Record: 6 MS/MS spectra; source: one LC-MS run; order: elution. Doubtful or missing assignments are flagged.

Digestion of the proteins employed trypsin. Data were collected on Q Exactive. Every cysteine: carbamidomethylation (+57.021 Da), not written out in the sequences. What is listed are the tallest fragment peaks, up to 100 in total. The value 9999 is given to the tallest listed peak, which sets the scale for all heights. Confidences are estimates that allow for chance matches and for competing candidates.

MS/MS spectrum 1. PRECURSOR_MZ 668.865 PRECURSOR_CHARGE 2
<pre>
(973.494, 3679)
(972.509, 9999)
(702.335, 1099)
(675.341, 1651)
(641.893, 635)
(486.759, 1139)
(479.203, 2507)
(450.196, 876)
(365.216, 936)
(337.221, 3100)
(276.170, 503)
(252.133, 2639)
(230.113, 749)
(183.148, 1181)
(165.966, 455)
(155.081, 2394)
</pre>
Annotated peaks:
y9	972.509
a4	337.221
b3	252.133
b2	155.081
y6	675.341
y9^2	486.759
b4	365.216
Possible identities:
* PGPLPTVVEQSGR | 0.85
Monoisotopic mass: 1335.7147 Da | Cleavage: one end was not made by the enzyme

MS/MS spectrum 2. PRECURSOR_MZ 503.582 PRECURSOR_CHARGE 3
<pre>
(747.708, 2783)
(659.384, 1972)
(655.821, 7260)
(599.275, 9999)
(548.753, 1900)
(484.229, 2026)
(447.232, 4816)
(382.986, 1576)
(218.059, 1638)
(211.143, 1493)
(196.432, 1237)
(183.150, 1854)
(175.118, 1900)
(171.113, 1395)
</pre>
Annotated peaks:
y12^2	599.275
y13^2	655.821
y4	447.232
y10^2	484.229
y1	175.118
y11^2	548.753
internal PL-28	183.150
internal PL	211.143
a2	171.113
Possible identities:
* TPLTEAVAAADSQGR + a sodium ion in place of a proton (+21.982 Da) (site open) | 0.40

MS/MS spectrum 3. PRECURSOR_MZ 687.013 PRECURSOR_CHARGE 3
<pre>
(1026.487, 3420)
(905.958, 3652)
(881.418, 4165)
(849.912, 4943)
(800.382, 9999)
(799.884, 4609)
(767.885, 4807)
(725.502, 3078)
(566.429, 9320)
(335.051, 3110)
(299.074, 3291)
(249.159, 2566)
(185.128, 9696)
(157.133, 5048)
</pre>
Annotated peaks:
b2	185.128
a2	157.133
y14-64^2	767.885
y14^2	799.884
y15^2	881.418
Possible identities:
* ALLYSDITR[Methyl]PGGNM[Oxidation]YTTR | 0.20
* ALLYSD[Methyl]ITRPGGNM[Oxidation]YTTR | 0.15
The fragments leave the site open.

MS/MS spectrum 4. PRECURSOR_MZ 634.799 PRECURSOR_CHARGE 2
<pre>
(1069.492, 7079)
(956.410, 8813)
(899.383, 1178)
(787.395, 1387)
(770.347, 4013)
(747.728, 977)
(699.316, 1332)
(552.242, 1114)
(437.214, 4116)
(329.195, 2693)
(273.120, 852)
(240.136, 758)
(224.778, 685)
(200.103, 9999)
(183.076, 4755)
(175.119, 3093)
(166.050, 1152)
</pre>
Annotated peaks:
b2	200.103
y8	956.410
y9	1069.492
b2-17	183.076
y3	437.214
y6	770.347
y1	175.119
y7	899.383
y2-17	273.120
Possible identities:
* AQLGEGFD[Methyl]FDR | 0.20
* AQLGE[Methyl]GFDFDR | 0.10
The fragments leave the site open.

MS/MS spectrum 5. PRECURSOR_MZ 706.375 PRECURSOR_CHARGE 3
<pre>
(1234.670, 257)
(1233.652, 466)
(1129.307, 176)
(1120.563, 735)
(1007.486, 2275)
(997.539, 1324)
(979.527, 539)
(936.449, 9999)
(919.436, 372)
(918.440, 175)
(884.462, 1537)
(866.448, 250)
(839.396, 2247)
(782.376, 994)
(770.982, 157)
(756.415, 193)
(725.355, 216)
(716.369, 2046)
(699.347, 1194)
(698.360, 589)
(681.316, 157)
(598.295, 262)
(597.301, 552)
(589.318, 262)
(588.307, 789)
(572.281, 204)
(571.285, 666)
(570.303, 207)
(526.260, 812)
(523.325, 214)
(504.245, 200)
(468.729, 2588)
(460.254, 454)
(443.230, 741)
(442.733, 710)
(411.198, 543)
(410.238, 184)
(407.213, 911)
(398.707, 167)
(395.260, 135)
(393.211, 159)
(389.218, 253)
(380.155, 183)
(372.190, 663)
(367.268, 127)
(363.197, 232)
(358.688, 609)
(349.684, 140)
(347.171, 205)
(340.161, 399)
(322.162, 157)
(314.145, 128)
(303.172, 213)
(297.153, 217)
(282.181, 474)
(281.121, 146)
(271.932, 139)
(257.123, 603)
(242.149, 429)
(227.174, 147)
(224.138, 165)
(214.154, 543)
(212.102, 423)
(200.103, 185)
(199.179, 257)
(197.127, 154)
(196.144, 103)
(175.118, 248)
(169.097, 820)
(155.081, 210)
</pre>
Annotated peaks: no assignments
Possible identities: unassigned

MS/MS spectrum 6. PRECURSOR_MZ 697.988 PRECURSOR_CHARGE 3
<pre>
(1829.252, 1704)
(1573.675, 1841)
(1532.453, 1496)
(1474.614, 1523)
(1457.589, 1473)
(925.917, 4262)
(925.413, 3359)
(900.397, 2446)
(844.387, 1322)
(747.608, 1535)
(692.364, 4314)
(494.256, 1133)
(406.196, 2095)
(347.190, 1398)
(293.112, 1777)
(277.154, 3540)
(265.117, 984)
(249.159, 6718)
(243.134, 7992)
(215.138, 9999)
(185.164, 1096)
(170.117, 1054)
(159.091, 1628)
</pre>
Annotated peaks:
a2	215.138
b2	243.134
internal YI-28	249.159
y6	692.364
y16^2 13C	925.917
internal YI	277.154
y16^2	925.413
b3	406.196
y14	1573.675
internal EY	293.112
W immonium	159.091
y13	1474.614
y13-17	1457.589
y3	347.190
y4	494.256
internal EY-28	265.117
Possible identities:
* IEYIVEDGASDWPTFAEK with a sodium ion in place of a proton (+21.982 Da) (unlocalised) | 0.40